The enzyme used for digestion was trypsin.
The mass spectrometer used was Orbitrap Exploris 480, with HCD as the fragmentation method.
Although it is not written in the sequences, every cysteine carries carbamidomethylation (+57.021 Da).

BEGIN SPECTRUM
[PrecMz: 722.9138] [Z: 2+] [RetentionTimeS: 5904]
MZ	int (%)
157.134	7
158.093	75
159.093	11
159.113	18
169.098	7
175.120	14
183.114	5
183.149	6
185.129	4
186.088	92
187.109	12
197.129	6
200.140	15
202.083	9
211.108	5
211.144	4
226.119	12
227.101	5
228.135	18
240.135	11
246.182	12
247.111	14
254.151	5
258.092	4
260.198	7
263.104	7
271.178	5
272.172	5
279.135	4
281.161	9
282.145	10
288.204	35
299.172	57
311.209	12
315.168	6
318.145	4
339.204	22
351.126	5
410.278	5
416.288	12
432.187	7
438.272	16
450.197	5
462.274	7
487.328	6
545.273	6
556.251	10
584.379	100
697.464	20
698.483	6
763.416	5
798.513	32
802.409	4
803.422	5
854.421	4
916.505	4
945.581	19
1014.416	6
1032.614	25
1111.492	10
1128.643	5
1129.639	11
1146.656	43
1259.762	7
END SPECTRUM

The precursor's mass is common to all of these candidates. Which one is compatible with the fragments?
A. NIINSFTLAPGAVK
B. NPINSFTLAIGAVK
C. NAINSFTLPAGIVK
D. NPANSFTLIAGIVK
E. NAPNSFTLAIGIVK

Choice C (NAINSFTLPAGIVK). Totals of matched b and y ions: 2 for A, 2 for B, 11 for C, 3 for D and 3 for E.

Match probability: 99%
Fragment assignments:
y2: 246.182
y4: 416.288
y5: 487.328
y6: 584.379
y7: 697.464
y8: 798.513
y9: 945.581
y10: 1032.614
y11: 1146.656
b2: 186.088
b3: 299.172
y11-H2O: 1128.643
y11-NH3: 1129.639
b3-H2O: 281.161
b3-NH3: 282.145
a2: 158.093
a3: 271.178
AI-CO internal: 157.134
PA internal: 169.098
LP-CO internal: 183.149
AI internal: 185.129
IN-CO internal: 200.140
NS internal: 202.083
LP internal: 211.144
PAG internal: 226.119
IN internal: 228.135
INS internal: 315.168
LPAG internal: 339.204
PAGIV internal: 438.272
NSFT internal: 450.197